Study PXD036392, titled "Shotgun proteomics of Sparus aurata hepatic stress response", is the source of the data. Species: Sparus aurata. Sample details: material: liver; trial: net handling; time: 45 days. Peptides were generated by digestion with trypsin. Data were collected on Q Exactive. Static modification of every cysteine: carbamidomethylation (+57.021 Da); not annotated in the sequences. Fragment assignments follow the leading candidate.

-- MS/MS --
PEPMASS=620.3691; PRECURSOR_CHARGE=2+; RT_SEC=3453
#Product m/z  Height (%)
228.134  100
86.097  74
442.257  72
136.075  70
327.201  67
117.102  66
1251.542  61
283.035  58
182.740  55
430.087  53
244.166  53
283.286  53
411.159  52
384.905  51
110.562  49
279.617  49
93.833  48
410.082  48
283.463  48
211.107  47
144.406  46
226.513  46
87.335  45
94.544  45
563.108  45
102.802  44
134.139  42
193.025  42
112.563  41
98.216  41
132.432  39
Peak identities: 86.097: imm L/I, 211.107: b2-NH3, 228.134: b2, 244.166: y2, 327.201: b3
Plausible peptides:
  VQVIQETVVPK | 90%
Mods: none | Chemical formula: C56H98N14O17 | Matched intensity: 21% | Bonds covered: 3 of 10 | Protein: Splicing factor 3A subunit 1 (SF3A1, A0A671UT06) | Position in protein: 122-132 | Order not fixed by the main ion series: V1-Q2, I4-V9, P10-K11